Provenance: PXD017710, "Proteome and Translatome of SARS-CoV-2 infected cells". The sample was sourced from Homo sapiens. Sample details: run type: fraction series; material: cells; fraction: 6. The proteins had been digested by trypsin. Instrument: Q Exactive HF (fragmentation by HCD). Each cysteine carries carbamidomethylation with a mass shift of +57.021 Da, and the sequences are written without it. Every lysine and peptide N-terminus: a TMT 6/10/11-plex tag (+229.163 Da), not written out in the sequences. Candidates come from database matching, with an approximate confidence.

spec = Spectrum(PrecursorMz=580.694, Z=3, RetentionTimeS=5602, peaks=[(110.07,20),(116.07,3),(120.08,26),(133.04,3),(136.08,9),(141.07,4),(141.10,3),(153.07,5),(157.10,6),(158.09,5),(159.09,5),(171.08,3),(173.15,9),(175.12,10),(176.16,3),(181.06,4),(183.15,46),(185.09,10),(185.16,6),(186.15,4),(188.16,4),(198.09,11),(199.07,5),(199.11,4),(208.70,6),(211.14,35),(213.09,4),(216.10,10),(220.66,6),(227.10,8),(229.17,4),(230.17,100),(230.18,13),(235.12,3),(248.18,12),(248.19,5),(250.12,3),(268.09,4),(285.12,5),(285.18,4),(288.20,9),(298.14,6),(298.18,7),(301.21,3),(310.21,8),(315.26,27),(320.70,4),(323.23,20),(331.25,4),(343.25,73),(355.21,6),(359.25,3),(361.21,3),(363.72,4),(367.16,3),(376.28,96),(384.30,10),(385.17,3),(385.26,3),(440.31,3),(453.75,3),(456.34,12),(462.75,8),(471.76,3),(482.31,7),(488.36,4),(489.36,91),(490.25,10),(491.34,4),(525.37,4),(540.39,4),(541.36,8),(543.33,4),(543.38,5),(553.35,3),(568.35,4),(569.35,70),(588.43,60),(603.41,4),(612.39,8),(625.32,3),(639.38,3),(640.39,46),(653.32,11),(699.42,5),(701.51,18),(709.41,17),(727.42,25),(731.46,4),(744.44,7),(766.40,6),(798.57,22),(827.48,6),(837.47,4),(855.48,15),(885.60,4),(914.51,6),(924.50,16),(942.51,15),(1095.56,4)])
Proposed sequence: LPEASQSPLVLK
Confidence: almost certain, 99%
Close rivals: none in contention
Molecular formula: C74[13C]8H140N16[15N]2O22
Explained intensity: 70%
Cleavages seen: 11 of 11
Protein match: Metastasis-associated protein MTA1 (MTA1, Q13330)
Neutral mass: 1739.060 Da
Order not fixed by the main ion series: none
Ion assignments: y1 = 376.28 | y2 = 489.36 | y3 = 588.43 | y4 = 701.51 | y5 = 798.57 | y6 = 885.60 | b1 = 343.25 | b2 = 440.31 | b3 = 569.35 | b4 = 640.39 | b5 = 727.42 | b6 = 855.48 | b7 = 942.51 | y1-NH3 = 359.25 | b5-H2O = 709.41 | b6-H2O = 837.47 | b7-H2O = 924.50 | a1 = 315.26 | a3 = 541.36 | a4 = 612.39 | a5 = 699.42 | a6 = 827.48 | a7 = 914.51 | internal SP-CO = 157.10 | internal PL-CO = 183.15 | internal SP = 185.09 | internal SQ-H2O = 198.09 | internal PE-CO = 199.11 | internal PL = 211.14 | internal SQ = 216.10 | internal PE = 227.10 | internal PEA = 298.14 | internal SPL = 298.18 | internal PLV = 310.21 | internal PEAS = 385.17 | intact tag = 230.17